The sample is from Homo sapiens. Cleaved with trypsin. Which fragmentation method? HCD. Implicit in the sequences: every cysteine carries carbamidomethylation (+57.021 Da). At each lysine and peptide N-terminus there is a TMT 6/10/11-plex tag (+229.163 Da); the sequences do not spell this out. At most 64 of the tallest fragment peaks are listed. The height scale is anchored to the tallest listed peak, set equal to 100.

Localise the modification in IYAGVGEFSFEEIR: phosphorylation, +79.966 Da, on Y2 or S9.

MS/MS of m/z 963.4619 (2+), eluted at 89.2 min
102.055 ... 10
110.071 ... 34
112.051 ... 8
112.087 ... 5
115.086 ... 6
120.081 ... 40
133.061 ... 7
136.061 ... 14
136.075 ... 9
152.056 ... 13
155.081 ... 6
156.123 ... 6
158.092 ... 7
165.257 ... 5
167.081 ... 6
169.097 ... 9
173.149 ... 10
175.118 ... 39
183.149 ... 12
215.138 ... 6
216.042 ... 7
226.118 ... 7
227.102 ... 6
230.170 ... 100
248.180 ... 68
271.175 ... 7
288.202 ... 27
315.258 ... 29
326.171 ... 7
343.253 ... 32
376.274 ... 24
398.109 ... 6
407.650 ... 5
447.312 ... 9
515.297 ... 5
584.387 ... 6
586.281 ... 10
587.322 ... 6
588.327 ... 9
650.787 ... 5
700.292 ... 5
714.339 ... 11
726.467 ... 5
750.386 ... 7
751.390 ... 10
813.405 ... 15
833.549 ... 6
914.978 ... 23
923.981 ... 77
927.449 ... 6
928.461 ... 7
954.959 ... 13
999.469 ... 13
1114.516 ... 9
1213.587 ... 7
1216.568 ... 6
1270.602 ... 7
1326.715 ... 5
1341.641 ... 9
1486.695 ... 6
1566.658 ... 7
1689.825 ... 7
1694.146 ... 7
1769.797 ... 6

Supporting ion data: b4 at 714.339, b5 at 813.405 and b7 at 999.469. Fit: Y2, not S9. The site is Y2, that is, IY(+79.97)AGVGEFSFEEIR.

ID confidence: 99%
Fragment annotation: intact tag 230.170 | immonium F 120.081 | y1 175.118 | b1 343.253 | a1 315.258 | y2 288.202 | b5 813.405 | b7 999.469 | b4 714.339 | b2 586.281 | immonium E 102.055 | immonium Y 136.075 | y1-NH3 158.092 | y13-NH3 1566.658 | y7+i 928.461 | y2-NH3 271.175 | immonium Y(ph) 216.042 | y7 927.449 | immonium R-NH3 112.087